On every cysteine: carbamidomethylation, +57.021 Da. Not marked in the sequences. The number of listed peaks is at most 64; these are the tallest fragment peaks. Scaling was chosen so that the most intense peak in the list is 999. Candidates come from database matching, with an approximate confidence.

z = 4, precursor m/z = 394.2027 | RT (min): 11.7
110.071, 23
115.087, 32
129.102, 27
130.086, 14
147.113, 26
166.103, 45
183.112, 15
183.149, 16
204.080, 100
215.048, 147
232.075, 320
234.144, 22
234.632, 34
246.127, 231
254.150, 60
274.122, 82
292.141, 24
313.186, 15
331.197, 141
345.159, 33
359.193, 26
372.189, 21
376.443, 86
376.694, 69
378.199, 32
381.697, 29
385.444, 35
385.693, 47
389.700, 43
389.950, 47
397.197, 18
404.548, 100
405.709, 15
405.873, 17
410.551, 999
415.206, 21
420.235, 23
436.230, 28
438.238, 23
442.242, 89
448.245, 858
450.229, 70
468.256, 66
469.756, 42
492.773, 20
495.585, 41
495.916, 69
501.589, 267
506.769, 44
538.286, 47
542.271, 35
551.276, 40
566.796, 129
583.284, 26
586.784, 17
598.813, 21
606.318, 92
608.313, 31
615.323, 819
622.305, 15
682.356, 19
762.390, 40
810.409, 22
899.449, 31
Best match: ACLPGHKQVDHPSK
Confidence in the match: very high
Modifications: only the fixed ones; Elemental formula: C67H108N22O20S; Calculated mass: 1572.7831 Da; Bonds covered: 13 of 13; Neutral mass: 1572.782 Da; Residues the ladder does not order: none
Fragment annotation: [(110.071, "imm H"), (129.102, "y(1)-18"), (130.086, "y(1)-17"), (147.113, "y(1)"), (166.103, "y(3)^2+"), (204.080, "a(2)"), (232.075, "b(2)"), (234.144, "y(2)"), (234.632, "y(4)^2+"), (246.127, "internal CL-28"), (274.122, "internal CL"), (292.141, "internal PGH"), (313.186, "y(3)-18"), (331.197, "y(3)"), (345.159, "b(3)"), (359.193, "y(9)^3+"), (376.443, "y(13)^4+"), (376.694, "y(13)^4+ iso1"), (378.199, "y(10)^3+"), (389.700, "precursor-18^4+"), (389.950, "precursor-17^4+"), (397.197, "y(7)-17^2+"), (405.709, "y(7)^2+"), (410.551, "y(11)^3+"), (415.206, "b(11)^3+"), (420.235, "internal PGHK"), (448.245, "y(12)^3+"), (468.256, "y(4)"), (469.756, "y(8)^2+"), (501.589, "y(13)^3+"), (538.286, "y(9)^2+"), (566.796, "y(10)^2+"), (583.284, "y(5)"), (606.318, "y(11)-18^2+"), (615.323, "y(11)^2+"), (622.305, "b(11)^2+"), (682.356, "y(6)"), (810.409, "y(7)")]

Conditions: Conditions of this sample: run type: standard. Tandem mass spectra were obtained by HCD. These are synthetic peptides, not a digest.